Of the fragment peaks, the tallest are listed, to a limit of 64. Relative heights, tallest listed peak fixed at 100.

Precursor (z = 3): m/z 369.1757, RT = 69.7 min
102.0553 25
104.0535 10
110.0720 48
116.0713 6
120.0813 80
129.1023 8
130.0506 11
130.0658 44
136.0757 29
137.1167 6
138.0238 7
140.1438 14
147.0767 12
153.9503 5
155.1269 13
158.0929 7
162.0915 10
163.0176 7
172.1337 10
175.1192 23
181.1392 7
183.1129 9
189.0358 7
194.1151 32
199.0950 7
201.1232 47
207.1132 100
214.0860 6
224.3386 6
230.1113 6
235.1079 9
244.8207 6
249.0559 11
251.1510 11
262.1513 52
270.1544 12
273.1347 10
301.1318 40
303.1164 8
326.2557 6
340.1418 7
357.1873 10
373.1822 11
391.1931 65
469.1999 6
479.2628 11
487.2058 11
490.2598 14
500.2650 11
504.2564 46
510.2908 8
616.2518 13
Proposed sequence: HYWEVESR
Estimated probability: 99%
Elemental formula: C50H68N14O15
Theoretical neutral mass: 1104.4989 Da
Error: +5.8 ppm
Organism: Homo sapiens
Stretches of unproven order: H1-Y2
Fragment ions: 175.1192: y1, 262.1513: y2, 391.1931: y3, 490.2598: y4, 301.1318: b2, 487.2058: b3, 616.2518: b4, 158.0929: y1-NH3, 373.1822: y3-H2O, 469.1999: b3-H2O, 273.1347: a2, 102.0553: immonium E, 110.0720: immonium H, 136.0757: immonium Y

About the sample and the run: The sample was prepared from Homo sapiens. Experimental condition: material: cultured cells; method: SILAC triplex (light, medium, heavy), Q Exactive HCD DDA; mixed cell types: embryonic stem cells, embryonic stem cell-derived MSC, bone marrow-derived MSC; extract: cytosolic protein fraction; fraction: 3. Protease: trypsin. Peptide fragmentation: HCD.